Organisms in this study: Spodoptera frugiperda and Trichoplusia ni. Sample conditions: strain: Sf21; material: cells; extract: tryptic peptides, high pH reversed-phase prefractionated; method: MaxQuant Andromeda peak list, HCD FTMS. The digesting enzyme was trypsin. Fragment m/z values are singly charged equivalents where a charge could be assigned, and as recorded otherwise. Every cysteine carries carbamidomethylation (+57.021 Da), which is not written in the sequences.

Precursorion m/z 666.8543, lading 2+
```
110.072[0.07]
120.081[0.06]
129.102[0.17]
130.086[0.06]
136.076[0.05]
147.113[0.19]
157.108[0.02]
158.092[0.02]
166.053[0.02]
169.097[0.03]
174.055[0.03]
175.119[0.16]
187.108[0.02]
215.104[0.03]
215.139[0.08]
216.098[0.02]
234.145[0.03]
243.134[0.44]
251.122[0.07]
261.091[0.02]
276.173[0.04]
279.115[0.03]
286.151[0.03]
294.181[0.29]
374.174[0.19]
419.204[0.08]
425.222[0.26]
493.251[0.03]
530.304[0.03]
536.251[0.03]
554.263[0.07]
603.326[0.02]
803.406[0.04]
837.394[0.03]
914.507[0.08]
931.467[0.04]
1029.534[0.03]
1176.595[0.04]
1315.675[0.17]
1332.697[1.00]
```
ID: RFDAIAEQVQR
Est. probability: 99%
PTMs: none; Molecular formula: C57H93N19O18; Theoretical neutral mass: 1331.6946 Da; Mass error: -0.4 ppm; Share of listed intensity explained: 40%; Bonds covered: 7 of 10; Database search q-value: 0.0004; Neutral mass: 1331.694 Da; Residues the ladder does not order: A4-I5, A6-E7, V9-Q10
Labelled peaks: y1 175.119 | y4 530.304 | y8 914.507 | y9 1029.534 | y10 1176.595 | b3 419.204 | b5 603.326 | b7 803.406 | b8 931.467 | y1-H2O 157.108 | y1-NH3 158.092 | y2-NH3 286.151 | p 1332.697 | Imm-F 120.081